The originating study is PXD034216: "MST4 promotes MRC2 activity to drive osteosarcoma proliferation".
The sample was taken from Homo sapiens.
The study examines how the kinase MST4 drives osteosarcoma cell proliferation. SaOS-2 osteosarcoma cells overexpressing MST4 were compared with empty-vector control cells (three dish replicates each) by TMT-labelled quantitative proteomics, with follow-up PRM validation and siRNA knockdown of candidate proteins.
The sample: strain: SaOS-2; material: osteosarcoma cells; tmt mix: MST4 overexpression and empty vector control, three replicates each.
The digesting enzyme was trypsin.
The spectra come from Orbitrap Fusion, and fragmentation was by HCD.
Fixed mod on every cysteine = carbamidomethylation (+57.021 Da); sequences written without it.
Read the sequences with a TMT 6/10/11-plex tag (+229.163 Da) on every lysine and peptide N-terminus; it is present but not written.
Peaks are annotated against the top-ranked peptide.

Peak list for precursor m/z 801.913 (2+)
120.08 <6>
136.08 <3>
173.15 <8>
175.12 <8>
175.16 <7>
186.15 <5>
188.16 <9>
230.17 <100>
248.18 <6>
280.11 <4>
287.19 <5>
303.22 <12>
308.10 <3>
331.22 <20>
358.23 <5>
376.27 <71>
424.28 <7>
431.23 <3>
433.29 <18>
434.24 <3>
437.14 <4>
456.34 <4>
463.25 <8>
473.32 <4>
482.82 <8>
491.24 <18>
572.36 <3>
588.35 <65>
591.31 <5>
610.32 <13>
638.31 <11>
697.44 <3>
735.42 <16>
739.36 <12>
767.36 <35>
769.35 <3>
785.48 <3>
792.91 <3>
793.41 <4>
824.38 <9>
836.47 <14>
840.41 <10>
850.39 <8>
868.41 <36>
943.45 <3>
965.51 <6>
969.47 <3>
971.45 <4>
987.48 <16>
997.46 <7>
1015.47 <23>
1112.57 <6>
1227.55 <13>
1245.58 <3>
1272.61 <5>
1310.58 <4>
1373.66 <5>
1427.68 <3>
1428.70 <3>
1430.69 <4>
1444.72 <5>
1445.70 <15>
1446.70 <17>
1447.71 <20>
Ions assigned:
120.08 imm(F)
230.17 cleaved tag
280.11 int(CF-CO)
303.22 a1+
308.10 int(CF)
331.22 b1+
376.27 y1+
437.14 int(CFE)
463.25 a2+
588.35 y3+
610.32 a3+
638.31 b3+
735.42 y4+
739.36 a4+
767.36 b4+
792.91 p-H2O++
793.41 p-H2O++ M+1
836.47 y5+
840.41 a5+
850.39 b5-H2O+
868.41 b5+
965.51 y6+
987.48 a6+
997.46 b6-H2O+
1015.47 b6+
1112.57 y7+
1227.55 b8+
1272.61 y8+
Best match: TCFETFPDK
Estimated probability: 99%
Elemental formula: C67[13C]8H113N13[15N]2O21S
Monoisotopic mass: 1601.8165 Da
Intensity explained: 69%
Bond coverage: 7 of 8
Protein's organism: Homo sapiens
Observed mass: 1601.811 Da
Residues whose order the peaks leave open: P7-D8